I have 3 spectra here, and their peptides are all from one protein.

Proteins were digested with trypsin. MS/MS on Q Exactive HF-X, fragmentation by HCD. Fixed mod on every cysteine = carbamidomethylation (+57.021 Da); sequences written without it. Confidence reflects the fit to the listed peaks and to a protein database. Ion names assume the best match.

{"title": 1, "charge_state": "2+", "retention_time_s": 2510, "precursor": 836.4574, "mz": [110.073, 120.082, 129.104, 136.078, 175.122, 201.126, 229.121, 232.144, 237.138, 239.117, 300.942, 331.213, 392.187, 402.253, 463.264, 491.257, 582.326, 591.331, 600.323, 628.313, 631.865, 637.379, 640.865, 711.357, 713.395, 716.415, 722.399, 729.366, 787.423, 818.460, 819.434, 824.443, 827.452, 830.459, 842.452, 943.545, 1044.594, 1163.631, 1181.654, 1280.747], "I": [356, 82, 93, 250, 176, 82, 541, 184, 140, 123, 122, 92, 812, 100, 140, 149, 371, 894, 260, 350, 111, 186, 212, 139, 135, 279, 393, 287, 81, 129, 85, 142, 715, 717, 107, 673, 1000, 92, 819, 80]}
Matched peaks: y1 +R (175.122); y2 +G (232.144); y3 +V (331.213); y4 +A (402.253); y8 (716.415); y9 +N (830.459); y10 +I (943.545); y11 +T (1044.594); y12 +H (1181.654); y12^2+ (591.331); y13^2+ +V (640.865); y14^2+ +Y (722.399); b2 +VE (229.121); b3 +Y (392.187); b4 +V (491.257); b5 +H (628.313); b6 +T (729.366); b7 +I (842.452); y12-H2O^2+ (582.326); y13-H2O^2+ (631.865); y14-H2O^2+ (713.395); b6-H2O (711.357); b7-H2O (824.443); a2 (201.126); a4 (463.264); a5 (600.323); precursor-H2O^2+ (827.452); internal-VH (237.138); internal-HT (239.117); imm. H (110.073); imm. Y (136.078)
Hits:
1) VEYVHTINGSGLAVGR, probability 99%

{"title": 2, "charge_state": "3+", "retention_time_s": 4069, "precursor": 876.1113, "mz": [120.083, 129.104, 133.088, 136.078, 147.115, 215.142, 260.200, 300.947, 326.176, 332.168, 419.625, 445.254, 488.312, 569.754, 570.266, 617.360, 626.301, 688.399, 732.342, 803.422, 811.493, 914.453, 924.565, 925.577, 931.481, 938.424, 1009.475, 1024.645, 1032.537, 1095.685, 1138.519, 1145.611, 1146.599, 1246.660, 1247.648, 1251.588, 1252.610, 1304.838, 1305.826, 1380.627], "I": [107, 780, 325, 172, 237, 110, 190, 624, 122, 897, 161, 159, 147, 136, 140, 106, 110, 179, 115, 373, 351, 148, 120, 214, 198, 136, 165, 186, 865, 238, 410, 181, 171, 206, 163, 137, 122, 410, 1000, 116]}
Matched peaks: y1 +K (147.115); y2 +L (260.200); y4 +DI (488.312); y5 +E (617.360); y6 +A (688.399); y7 +D (803.422); y8 +Q (931.481); y9 +T (1032.537); y10 +L (1145.611); y11 +T (1246.660); b8 (938.424); b9 +A (1009.475); b10 +E (1138.519); b10^2+ (569.754); b11 +L (1251.588); b11^2+ (626.301); b12 +E (1380.627); y1-H2O (129.104); y8-NH3 (914.453); b13-H2O^2+ (732.342); internal-TL (215.142); imm. F (120.083); imm. Y (136.078)
Hits:
1) FAKPEDSYAELETLTQDAEDILK, probability 99%

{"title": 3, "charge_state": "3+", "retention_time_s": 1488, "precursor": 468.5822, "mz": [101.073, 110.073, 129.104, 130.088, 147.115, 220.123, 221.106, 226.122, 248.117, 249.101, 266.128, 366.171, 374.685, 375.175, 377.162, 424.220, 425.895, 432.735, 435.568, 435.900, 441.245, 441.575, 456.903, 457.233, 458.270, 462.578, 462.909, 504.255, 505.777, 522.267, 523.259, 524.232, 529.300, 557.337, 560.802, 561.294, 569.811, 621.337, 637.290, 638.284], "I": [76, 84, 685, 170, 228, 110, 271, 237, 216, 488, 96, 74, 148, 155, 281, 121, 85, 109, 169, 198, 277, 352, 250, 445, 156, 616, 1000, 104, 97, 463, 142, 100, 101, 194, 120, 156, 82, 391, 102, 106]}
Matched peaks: y1 +K (147.115); y4 +EM(+15.99)V (522.267); y5 +V (621.337); y8^2+ +FNK (505.777); y9^2+ +Q (569.811); y10^3+ +H (425.895); b2 +QH (266.128); y1-H2O (129.104); y1-NH3 (130.088); y4-CH4SO (458.270); y4-H2O (504.255); y5-CH4SO (557.337); y9-H2O^2+ (560.802); y9-NH3^2+ (561.294); b2-H2O (248.117); b2-NH3 (249.101); b3-NH3 (377.162); b4-NH3 (524.232); b5-H2O (637.290); b7-H2O^2+ (432.735); a1 (101.073); precursor-H2O^3+ (462.578); precursor-NH3^3+ (462.909); imm. H (110.073)
Hits:
1) QHQFNKVEM(+15.99)VK, probability 99%

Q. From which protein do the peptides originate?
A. Serine--tRNA ligase (serS, A0A1D2L135, Brochothrix thermosphacta).

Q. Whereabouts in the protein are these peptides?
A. QHQFNKVEMVK (278-288), FAKPEDSYAELETLTQDAEDILK (289-311), VEYVHTINGSGLAVGR (376-391).

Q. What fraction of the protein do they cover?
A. 12%, that is 50 of 424 residues.